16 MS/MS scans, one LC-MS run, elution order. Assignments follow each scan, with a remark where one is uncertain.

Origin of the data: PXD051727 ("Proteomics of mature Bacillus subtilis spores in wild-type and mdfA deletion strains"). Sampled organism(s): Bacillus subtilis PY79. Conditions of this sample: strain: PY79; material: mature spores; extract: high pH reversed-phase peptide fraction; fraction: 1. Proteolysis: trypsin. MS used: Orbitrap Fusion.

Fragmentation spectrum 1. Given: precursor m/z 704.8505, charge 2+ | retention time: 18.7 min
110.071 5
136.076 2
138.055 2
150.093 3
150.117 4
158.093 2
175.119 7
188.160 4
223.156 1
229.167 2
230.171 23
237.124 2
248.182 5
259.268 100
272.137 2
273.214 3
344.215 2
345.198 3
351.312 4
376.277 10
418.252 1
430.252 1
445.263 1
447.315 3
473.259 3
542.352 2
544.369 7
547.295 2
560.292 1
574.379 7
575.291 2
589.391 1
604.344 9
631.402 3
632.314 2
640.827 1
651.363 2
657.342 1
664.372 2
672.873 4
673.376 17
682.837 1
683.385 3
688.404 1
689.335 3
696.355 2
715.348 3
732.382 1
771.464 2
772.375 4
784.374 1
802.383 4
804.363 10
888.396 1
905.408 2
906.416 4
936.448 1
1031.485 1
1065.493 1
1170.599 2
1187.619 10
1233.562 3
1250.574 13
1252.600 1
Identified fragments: 175.119 -> y1 +R | 604.344 -> y5 | 344.215 -> b1 +[TMT6plex]-N | 473.259 -> b2 +E | 560.292 -> b3 +S | 689.335 -> b4 +E | 804.363 -> b5 +D | 905.408 -> b6 +T | 158.093 -> y1-NH3 | 272.137 -> y2-NH3 | 888.396 -> b6-NH3 | 445.263 -> a2 | 230.171 -> intact tag | 906.416 -> b6 M+1
Suggested sequence: [TMT6plex]-NESEDTLTNR as its M+1 isotope, 0.85
Modified residues: a TMT 6/10/11-plex tag on the N-terminus
Cleavages seen: 7 of 9
Protein match: Catalase X (katX, P94377)
Organism: Bacillus subtilis
Neutral mass: 1407.686 Da (M+1 peak)
Order not shown by the fragments: L7-N9

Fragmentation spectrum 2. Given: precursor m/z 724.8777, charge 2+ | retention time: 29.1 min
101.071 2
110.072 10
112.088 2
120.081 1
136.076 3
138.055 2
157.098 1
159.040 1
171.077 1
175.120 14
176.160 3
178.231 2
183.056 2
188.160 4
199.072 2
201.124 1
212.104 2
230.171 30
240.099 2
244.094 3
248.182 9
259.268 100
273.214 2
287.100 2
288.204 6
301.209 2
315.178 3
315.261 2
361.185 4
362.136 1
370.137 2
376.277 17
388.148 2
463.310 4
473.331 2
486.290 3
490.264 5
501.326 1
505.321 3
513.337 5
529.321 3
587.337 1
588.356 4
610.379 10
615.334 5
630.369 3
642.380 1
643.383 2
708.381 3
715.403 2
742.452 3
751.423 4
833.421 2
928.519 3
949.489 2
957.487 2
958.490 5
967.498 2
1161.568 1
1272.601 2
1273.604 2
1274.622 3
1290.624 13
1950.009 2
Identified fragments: 175.120 -> y1 +R | 490.264 -> y4 +ISD | 301.209 -> b1 +[TMT6plex]-A | 486.290 -> b3 +GQ | 615.334 -> b4 +E | 957.487 -> b7 +VQD | 273.214 -> a1 | 587.337 -> a4 | 101.071 -> Imm-Q | 112.088 -> Imm-R-NH3 | 230.171 -> intact tag | 958.490 -> b7 M+1
Suggested sequence: [TMT6plex]-AGQEVQDISDR as its M+2 isotope, 0.65
Neutral mass: 1447.741 Da (M+2 peak)

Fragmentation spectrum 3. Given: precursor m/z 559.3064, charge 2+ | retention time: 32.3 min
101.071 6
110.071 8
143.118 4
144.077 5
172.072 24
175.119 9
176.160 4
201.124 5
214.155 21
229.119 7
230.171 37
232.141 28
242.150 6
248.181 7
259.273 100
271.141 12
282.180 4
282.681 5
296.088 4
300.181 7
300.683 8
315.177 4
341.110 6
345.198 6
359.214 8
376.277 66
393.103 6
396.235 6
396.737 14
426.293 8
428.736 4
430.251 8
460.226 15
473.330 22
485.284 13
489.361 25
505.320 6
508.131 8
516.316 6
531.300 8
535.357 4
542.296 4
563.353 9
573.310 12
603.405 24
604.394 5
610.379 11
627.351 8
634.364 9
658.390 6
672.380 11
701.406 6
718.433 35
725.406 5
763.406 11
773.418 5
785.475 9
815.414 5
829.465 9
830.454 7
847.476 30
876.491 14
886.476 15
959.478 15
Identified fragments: 175.119 -> y1 +R | 232.141 -> y2 +G | 658.390 -> y6 | 773.418 -> y7 +D | 345.198 -> b1 +[TMT6plex]-N[Deamidated] | 460.226 -> b2 +D | 573.310 -> b3 +I | 672.380 -> b4 +V | 886.476 -> b6 +VD | 230.171 -> intact tag
Suggested sequence: [TMT6plex]-N[Deamidated]DIVVDGR, 0.75
Neutral mass: 1116.598 Da

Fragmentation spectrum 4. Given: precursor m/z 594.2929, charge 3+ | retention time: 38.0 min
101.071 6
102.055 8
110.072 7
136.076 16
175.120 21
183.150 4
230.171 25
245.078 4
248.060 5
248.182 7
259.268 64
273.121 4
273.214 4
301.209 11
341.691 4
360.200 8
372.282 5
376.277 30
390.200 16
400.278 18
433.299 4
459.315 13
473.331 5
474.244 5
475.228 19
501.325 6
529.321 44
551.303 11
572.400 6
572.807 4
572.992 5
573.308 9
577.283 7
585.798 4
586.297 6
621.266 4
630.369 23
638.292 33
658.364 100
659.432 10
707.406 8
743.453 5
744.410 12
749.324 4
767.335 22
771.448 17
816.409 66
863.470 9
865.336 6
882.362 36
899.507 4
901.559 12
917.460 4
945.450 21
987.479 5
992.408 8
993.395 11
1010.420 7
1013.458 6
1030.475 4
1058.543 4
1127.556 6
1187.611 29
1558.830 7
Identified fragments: 175.120 -> y1 +R | 475.228 -> y4 +GQD | 638.292 -> y5 +Y | 767.335 -> y6 +E | 882.362 -> y7 +N[Deamidated] | 1010.420 -> y8 +Q | 301.209 -> b1 +[TMT6plex]-A | 400.278 -> b2 +V | 529.321 -> b3 +E | 658.364 -> b4 +E | 771.448 -> b5 +L | 899.507 -> b6 +Q | 273.121 -> y2-NH3 | 621.266 -> y5-NH3 | 749.324 -> y6-H2O | 865.336 -> y7-NH3 | 992.408 -> y8-H2O | 993.395 -> y8-NH3 | 273.214 -> a1 | 372.282 -> a2 | 501.325 -> a3 | 630.369 -> a4 | 743.453 -> a5 | 245.078 -> internal N[Deamidated]E | 101.071 -> Imm-Q | 102.055 -> Imm-E | 136.076 -> Imm-Y | 230.171 -> intact tag
Suggested sequence: [TMT6plex]-AVEELQN[Deamidated]EYGQDR, 0.90
Modified residues: a TMT 6/10/11-plex tag on the N-terminus and deamidation on N7
Cleavages seen: 10 of 12
Protein match: Peptidase T (pepT, P55179)
Organism: Bacillus subtilis
Neutral mass: 1779.857 Da
Order not shown by the fragments: G10-D12

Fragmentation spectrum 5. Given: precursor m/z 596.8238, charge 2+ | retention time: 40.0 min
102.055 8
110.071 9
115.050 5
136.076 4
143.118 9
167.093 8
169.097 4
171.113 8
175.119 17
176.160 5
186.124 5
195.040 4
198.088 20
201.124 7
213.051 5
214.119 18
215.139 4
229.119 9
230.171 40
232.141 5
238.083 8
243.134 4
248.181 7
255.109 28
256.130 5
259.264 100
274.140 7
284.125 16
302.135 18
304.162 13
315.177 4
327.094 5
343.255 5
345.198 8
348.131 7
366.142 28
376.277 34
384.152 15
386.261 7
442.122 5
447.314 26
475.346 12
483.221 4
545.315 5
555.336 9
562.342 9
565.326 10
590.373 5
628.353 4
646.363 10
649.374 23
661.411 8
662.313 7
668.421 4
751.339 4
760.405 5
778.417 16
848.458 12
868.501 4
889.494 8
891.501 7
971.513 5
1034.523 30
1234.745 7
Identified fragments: 175.119 -> y1 +R | 304.162 -> y2 +E | 345.198 -> b1 +[TMT6plex]-D | 545.315 -> b3 +LS | 646.363 -> b4 +T | 628.353 -> b4-H2O | 102.055 -> Imm-E | 230.171 -> intact tag
Suggested sequence: [TMT6plex]-DLSTLEER as its M+1 isotope, 0.80
Neutral mass: 1191.633 Da (M+1 peak)

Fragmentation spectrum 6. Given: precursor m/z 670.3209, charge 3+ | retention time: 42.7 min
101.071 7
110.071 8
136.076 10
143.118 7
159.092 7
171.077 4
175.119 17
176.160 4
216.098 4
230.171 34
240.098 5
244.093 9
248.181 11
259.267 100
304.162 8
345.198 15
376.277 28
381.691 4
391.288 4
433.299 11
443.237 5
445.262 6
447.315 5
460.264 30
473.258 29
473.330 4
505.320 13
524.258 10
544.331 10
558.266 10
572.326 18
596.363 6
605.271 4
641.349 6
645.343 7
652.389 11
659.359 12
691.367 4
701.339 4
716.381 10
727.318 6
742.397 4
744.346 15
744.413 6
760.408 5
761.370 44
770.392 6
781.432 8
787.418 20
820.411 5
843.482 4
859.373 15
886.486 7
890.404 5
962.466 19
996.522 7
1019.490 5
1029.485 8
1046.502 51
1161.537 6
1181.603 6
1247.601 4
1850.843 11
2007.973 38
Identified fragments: 175.119 -> y1 +R | 304.162 -> y2 +E | 460.264 -> y3 +R | 761.370 -> y5 +WD | 1046.502 -> y8 +GLD | 1161.537 -> y9 +N[Deamidated] | 345.198 -> b1 +[TMT6plex]-D | 473.258 -> b2 +Q | 572.326 -> b3 +V | 659.359 -> b4 +S | 760.408 -> b5 +T | 962.466 -> b7 +SN[Deamidated] | 1019.490 -> b8 +G | 1247.601 -> b10 +LD | 443.237 -> y3-NH3 | 558.266 -> y4-NH3 | 744.346 -> y5-NH3 | 859.373 -> y6-NH3 | 1029.485 -> y8-NH3 | 641.349 -> b4-H2O | 742.397 -> b5-H2O | 445.262 -> a2 | 544.331 -> a3 | 2007.973 -> p | 101.071 -> Imm-Q | 159.092 -> Imm-W | 230.171 -> intact tag
Suggested sequence: [TMT6plex]-DQVSTSN[Deamidated]GLDWDRER as its M+1 isotope, 0.90
Modified residues: a TMT 6/10/11-plex tag on the N-terminus and deamidation on N7
Cleavages seen: 12 of 14
Protein match: Putative sugar lactone lactonase YvrE (yvrE, O34940)
Organism: Bacillus subtilis
Neutral mass: 2007.941 Da (M+1 peak)
Order not shown by the fragments: L9-D10, W11-D12

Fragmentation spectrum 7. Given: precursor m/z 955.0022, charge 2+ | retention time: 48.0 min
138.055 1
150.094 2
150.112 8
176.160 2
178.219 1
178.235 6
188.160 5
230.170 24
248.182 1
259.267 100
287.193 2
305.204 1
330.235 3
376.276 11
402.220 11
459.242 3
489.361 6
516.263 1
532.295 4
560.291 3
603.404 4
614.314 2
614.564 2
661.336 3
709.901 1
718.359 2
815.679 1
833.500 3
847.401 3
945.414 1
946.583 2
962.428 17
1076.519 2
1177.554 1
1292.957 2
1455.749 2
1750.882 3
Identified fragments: 376.276 -> y1 +K[TMT6plex] | 489.361 -> y2 +L | 603.404 -> y3 +N | 833.500 -> y5 +TE | 946.583 -> y6 +I | 287.193 -> b1 +[TMT6plex]-G | 402.220 -> b2 +D | 459.242 -> b3 +G | 560.291 -> b4 +T | 661.336 -> b5 +T | 718.359 -> b6 +G | 847.401 -> b7 +E | 962.428 -> b8 +D | 532.295 -> a4 | 230.170 -> intact tag
Suggested sequence: [TMT6plex]-GDGTTGEDITENLK[TMT6plex] as its M+1 isotope, 0.99
Modified residues: a TMT 6/10/11-plex tag on the N-terminus and a TMT 6/10/11-plex tag on K14
Cleavages seen: 12 of 13
Protein match: DNA ligase (ligA, O31498)
Organism: Bacillus subtilis
Neutral mass: 1907.990 Da (M+1 peak)
Order not shown by the fragments: T10-E11

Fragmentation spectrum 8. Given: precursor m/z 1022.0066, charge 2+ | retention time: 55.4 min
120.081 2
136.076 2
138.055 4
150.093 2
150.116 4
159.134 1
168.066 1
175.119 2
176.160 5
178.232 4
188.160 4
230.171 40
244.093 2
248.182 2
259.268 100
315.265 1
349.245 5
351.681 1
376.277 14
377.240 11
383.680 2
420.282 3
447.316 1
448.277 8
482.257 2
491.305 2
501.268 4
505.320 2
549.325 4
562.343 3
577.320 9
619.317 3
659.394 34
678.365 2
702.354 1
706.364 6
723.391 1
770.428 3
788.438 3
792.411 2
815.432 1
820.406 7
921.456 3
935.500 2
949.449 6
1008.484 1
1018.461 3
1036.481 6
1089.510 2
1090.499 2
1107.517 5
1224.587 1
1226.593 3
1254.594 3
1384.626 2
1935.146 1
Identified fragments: 376.277 -> y1 +K[TMT6plex] | 505.320 -> y2 +E | 562.343 -> y3 +G | 659.394 -> y4 +P | 788.438 -> y5 +E | 935.500 -> y6 +F | 377.240 -> b1 +[TMT6plex]-F | 448.277 -> b2 +A | 577.320 -> b3 +E | 706.364 -> b4 +E | 820.406 -> b5 +N | 949.449 -> b6 +E | 1036.481 -> b7 +S | 1107.517 -> b8 +A | 1254.594 -> b9 +F | 770.428 -> y5-H2O | 1089.510 -> b8-H2O | 1090.499 -> b8-NH3 | 349.245 -> a1 | 420.282 -> a2 | 549.325 -> a3 | 678.365 -> a4 | 792.411 -> a5 | 921.456 -> a6 | 1008.484 -> a7 | 1226.593 -> a9 | 244.093 -> internal EN | 120.081 -> Imm-F | 230.171 -> intact tag
Suggested sequence: [TMT6plex]-FAEENESAFEPGEK[TMT6plex] as its M+1 isotope, 0.99
Modified residues: a TMT 6/10/11-plex tag on the N-terminus and a TMT 6/10/11-plex tag on K14
Cleavages seen: 13 of 13
Protein match: RsbT co-antagonist protein RsbRB (rsbRB, O34860)
Organism: Bacillus subtilis
Neutral mass: 2041.999 Da (M+1 peak)
Order not shown by the fragments: none

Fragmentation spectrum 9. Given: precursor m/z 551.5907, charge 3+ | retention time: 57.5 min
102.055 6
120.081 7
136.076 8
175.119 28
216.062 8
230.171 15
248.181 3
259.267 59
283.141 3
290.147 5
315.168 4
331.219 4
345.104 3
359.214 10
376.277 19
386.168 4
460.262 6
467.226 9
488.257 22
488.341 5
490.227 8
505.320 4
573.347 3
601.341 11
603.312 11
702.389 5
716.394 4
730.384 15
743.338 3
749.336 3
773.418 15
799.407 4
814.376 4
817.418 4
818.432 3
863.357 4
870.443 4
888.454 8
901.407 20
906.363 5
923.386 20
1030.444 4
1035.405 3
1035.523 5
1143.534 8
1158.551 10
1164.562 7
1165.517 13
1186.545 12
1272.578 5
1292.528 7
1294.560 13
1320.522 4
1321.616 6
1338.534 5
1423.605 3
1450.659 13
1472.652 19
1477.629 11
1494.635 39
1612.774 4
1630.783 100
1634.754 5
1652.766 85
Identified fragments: 175.119 -> y1 +R | 467.226 -> y3 +YE | 923.386 -> y7 | 1165.517 -> y9 +LE | 1294.560 -> y10 +E | 359.214 -> b1 +[TMT6plex]-E | 488.257 -> b2 +E | 601.341 -> b3 +L | 730.384 -> b4 +E | 817.418 -> b5 +S | 888.454 -> b6 +A | 1035.523 -> b7 +F | 1186.545 -> b8 +E[Cation:Na] | 906.363 -> y7-NH3 | 1035.405 -> y8-NH3 | 799.407 -> b5-H2O | 870.443 -> b6-H2O | 331.219 -> a1 | 460.262 -> a2 | 573.347 -> a3 | 702.389 -> a4 | 1158.551 -> a8 | 1652.766 -> p | 102.055 -> Imm-E | 120.081 -> Imm-F | 136.076 -> Imm-Y | 230.171 -> intact tag
Suggested sequence: [TMT6plex]-EELESAFEYER and a sodium ion in place of a proton (+21.982 Da), position not fixed by the fragments, 0.90
Protein match: Spore coat protein I (cotI, O34656)
Organism: Bacillus subtilis
Neutral mass: 1651.750 Da

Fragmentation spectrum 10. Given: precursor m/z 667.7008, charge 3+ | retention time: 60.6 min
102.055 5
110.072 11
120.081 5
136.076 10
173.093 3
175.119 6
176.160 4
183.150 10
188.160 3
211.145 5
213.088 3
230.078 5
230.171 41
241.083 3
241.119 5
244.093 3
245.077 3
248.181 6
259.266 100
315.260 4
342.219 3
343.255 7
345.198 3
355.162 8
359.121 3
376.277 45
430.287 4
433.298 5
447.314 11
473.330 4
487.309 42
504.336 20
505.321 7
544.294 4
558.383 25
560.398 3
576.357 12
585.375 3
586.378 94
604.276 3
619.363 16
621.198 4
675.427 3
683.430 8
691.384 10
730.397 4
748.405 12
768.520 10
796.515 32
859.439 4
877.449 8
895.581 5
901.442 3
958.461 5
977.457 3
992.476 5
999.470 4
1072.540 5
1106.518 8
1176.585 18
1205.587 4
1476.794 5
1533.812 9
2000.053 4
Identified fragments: 376.277 -> y1 +K[TMT6plex] | 504.336 -> y2 +Q | 619.363 -> y3 +D | 748.405 -> y4 +E | 877.449 -> y5 +E | 992.476 -> y6 +N[Deamidated] | 1106.518 -> y7 +N | 1205.587 -> y8 +V | 343.255 -> b1 +[TMT6plex]-I | 430.287 -> b2 +S | 487.309 -> b3 +G | 586.378 -> b4 +V | 683.430 -> b5 +P | 796.515 -> b6 +I | 895.581 -> b7 +V | 730.397 -> y4-H2O | 859.439 -> y5-H2O | 315.260 -> a1 | 558.383 -> a4 | 768.520 -> a6 | 183.150 -> internal PI-CO | 211.145 -> internal PI | 230.078 -> internal NN[Deamidated] | 244.093 -> internal DQ | 245.077 -> internal N[Deamidated]E | 359.121 -> internal NN[Deamidated]E | 102.055 -> Imm-E | 230.171 -> intact tag
Suggested sequence: [TMT6plex]-ISGVPIVNN[Deamidated]EEDQK[TMT6plex], 0.98
Modified residues: a TMT 6/10/11-plex tag on the N-terminus, deamidation on N9 and a TMT 6/10/11-plex tag on K14
Cleavages seen: 13 of 13
Protein match: Inosine-5'-monophosphate dehydrogenase (guaB, P21879)
Organism: Bacillus subtilis
Neutral mass: 2000.081 Da
Order not shown by the fragments: none

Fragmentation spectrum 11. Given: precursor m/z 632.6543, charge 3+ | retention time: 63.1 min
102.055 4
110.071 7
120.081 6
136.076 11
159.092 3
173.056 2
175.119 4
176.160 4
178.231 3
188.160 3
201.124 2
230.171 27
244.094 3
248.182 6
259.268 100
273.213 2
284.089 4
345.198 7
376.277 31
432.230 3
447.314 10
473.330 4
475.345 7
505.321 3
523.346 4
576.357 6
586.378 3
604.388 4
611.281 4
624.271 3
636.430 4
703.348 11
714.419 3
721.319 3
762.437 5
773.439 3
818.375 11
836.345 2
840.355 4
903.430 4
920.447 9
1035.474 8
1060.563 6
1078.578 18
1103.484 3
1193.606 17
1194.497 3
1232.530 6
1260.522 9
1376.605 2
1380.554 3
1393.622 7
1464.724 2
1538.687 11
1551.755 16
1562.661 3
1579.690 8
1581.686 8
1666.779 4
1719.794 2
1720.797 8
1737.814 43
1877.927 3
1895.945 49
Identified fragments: 376.277 -> y1 +K[TMT6plex] | 523.346 -> y2 +F | 636.430 -> y3 +I | 1078.578 -> y6 +QYE[Cation:Na] | 1193.606 -> y7 +D | 1464.724 -> y10 +VGD | 1551.755 -> y11 +S | 345.198 -> b1 +[TMT6plex]-D | 432.230 -> b2 +S | 703.348 -> b5 +VGD | 818.375 -> b6 +D | 1260.522 -> b9 +QYE[Cation:Na] | 1060.563 -> y6-H2O | 1232.530 -> a9 | 1895.945 -> p | 120.081 -> Imm-F | 136.076 -> Imm-Y | 230.171 -> intact tag
Suggested sequence: [TMT6plex]-DSVGDDQYEIFK[TMT6plex] with a sodium ion in place of a proton (+21.982 Da); the site is not settled, 0.90
Protein match: Lysine--tRNA ligase (lysS, P37477)
Organism: Bacillus subtilis
Neutral mass: 1894.941 Da

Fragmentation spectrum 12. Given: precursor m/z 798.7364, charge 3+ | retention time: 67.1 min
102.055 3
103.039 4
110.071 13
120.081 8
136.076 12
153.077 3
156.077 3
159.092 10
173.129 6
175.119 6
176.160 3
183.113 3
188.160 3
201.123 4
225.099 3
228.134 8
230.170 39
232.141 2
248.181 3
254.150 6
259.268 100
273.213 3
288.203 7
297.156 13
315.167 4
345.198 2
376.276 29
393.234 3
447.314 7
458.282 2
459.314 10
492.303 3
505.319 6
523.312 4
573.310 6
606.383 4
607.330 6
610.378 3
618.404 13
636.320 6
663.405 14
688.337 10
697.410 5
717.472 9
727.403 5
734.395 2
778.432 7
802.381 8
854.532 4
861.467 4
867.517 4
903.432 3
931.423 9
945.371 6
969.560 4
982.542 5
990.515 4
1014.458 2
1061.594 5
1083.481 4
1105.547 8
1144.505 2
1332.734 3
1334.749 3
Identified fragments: 376.276 -> y1 +K[TMT6plex] | 505.319 -> y2 +E | 618.404 -> y3 +L | 717.472 -> y4 +V | 854.532 -> y5 +H | 969.560 -> y6 +N[Deamidated] | 345.198 -> b1 +[TMT6plex]-D | 458.282 -> b2 +L | 573.310 -> b3 +D | 688.337 -> b4 +D | 802.381 -> b5 +N | 931.423 -> b6 +E | 1014.458 -> b7-CH4SO | 903.432 -> a6 | 102.055 -> Imm-E | 110.071 -> Imm-H | 120.081 -> Imm-F | 230.170 -> intact tag
Suggested sequence: [TMT6plex]-DLDDNEM[Oxidation]SFLN[Deamidated]HVLEK[TMT6plex], 0.85
Modified residues: a TMT 6/10/11-plex tag on the N-terminus, oxidation on M7, deamidation on N11 and a TMT 6/10/11-plex tag on K16
Cleavages seen: 12 of 15
Protein match: Sigma-G-dependent sporulation-specific SASP protein (csgA, P54379)
Organism: Bacillus subtilis
Neutral mass: 2393.187 Da
Order not shown by the fragments: M7-L10

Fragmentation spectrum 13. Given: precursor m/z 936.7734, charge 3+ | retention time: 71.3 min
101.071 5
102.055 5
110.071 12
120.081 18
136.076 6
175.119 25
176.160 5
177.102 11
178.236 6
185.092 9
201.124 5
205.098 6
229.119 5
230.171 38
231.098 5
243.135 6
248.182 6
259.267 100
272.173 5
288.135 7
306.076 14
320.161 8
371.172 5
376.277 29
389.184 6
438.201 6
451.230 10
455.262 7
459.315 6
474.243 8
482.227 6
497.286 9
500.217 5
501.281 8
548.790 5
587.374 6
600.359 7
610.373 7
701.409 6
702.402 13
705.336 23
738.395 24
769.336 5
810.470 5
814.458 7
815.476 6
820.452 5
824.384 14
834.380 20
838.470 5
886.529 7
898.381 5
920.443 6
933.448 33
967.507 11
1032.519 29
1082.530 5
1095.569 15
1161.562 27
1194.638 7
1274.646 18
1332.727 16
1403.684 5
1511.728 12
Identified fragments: 175.119 -> y1 +R | 1161.562 -> y10 | 1274.646 -> y11 +L | 705.336 -> b4 | 101.071 -> Imm-Q | 102.055 -> Imm-E | 110.071 -> Imm-H | 120.081 -> Imm-F | 230.171 -> intact tag
Suggested sequence: [TMT6plex]-VDTC[Carbamidomethyl]SHC[Carbamidomethyl]NGSGQLNVEQNTPFGR as its M+2 isotope, 0.50; [TMT6plex]-VDTC[Carbamidomethyl]SHC[Carbamidomethyl]N[Deamidated]GSGQLNVEQNTPFGR as its M+1 isotope, 0.10
Either deamidation, or the instrument picked a heavier isotope.
Neutral mass: 2807.298 Da (M+2 peak)

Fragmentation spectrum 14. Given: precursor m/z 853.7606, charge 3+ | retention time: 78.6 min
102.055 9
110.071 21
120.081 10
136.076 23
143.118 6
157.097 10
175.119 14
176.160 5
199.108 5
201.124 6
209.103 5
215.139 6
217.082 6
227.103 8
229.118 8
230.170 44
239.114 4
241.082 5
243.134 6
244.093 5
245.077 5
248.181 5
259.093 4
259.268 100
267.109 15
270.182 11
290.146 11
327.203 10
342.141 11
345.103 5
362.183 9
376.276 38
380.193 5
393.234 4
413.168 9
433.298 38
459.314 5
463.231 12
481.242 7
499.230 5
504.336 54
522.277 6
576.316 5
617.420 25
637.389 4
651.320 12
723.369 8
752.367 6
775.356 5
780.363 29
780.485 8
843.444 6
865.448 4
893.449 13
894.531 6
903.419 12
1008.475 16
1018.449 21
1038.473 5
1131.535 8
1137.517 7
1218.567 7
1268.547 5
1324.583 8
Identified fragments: 376.276 -> y1 +K[TMT6plex] | 433.298 -> y2 +G | 504.336 -> y3 +A | 617.420 -> y4 +L | 780.485 -> y5 +Y | 894.531 -> y6 +N | 267.109 -> b2 +HE | 380.193 -> b3 +L | 481.242 -> b4 +T | 723.369 -> b6 +IE | 1038.473 -> b9 +EAD | 463.231 -> b4-H2O | 576.316 -> b5-H2O | 239.114 -> a2 | 345.103 -> internal DND | 102.055 -> Imm-E | 110.071 -> Imm-H | 136.076 -> Imm-Y | 230.170 -> intact tag
Suggested sequence: HELTIEEADNDLDGLNYLAGK[TMT6plex], 0.99
Modified residues: a TMT 6/10/11-plex tag on K21
Cleavages seen: 11 of 20
Protein match: Glucose-6-phosphate isomerase (pgi, P80860)
Organism: Bacillus subtilis
Neutral mass: 2558.260 Da
Order not shown by the fragments: H1-E2, I5-E6, E7-D9, N10-L15

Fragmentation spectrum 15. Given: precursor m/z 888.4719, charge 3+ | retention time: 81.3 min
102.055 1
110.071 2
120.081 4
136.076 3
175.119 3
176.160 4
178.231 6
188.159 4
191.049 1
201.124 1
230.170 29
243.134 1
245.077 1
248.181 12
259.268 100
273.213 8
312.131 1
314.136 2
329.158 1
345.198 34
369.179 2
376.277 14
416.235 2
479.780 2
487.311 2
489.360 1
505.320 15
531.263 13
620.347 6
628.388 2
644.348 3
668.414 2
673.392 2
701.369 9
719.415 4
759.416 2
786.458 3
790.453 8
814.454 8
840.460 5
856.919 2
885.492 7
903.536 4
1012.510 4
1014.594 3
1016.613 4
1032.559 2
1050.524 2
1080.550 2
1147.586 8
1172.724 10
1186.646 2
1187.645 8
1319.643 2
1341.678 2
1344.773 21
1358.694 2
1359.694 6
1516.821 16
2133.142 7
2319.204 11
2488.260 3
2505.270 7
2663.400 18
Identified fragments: 376.277 -> y1 +K[TMT6plex] | 505.320 -> y2 +E | 620.347 -> y3 +D | 719.415 -> y4 +V | 790.453 -> y5 +A | 903.536 -> y6 +I | 1016.613 -> y7 +L | 1172.724 -> y8 +R | 1344.773 -> y10 +GD | 1516.821 -> y12 +GD | 2133.142 -> y18 | 2319.204 -> y20 +AD | 345.198 -> b1 +[TMT6plex]-N[Deamidated] | 416.235 -> b2 +A | 531.263 -> b3 +D | 644.348 -> b4 +L | 701.369 -> b5 +G | 814.454 -> b6 +L | 885.492 -> b7 +A | 1032.559 -> b8 +F | 1147.586 -> b9 +D | 1319.643 -> b11 +GD | 487.311 -> y2-H2O | 786.458 -> a6 | 2663.400 -> p | 245.077 -> internal DE | 329.158 -> internal GDR | 102.055 -> Imm-E | 120.081 -> Imm-F | 230.170 -> intact tag
Suggested sequence: [TMT6plex]-N[Deamidated]ADLGLAFDGDGDRLIAVDEK[TMT6plex], 0.50; [TMT6plex]-N[Deamidated]ADIGLAFDGDGDRLIAVDEK[TMT6plex], 0.50
The sequence fits with Ile and with Leu.
Neutral mass: 2662.394 Da

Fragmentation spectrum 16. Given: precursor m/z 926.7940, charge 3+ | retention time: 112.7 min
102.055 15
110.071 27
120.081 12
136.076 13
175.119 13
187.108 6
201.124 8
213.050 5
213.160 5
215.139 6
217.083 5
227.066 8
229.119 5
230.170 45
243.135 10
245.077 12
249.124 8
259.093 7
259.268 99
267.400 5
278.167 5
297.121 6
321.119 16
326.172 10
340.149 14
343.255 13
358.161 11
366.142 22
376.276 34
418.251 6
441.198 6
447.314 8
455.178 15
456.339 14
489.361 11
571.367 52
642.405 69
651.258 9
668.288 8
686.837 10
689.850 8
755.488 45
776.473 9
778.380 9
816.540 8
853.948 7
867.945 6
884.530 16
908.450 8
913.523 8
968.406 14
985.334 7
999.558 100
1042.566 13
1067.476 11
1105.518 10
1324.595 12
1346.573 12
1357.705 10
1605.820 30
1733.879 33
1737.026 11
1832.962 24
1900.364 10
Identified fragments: nothing assigned
Suggested sequence: not identified
Neutral mass: 2777.360 Da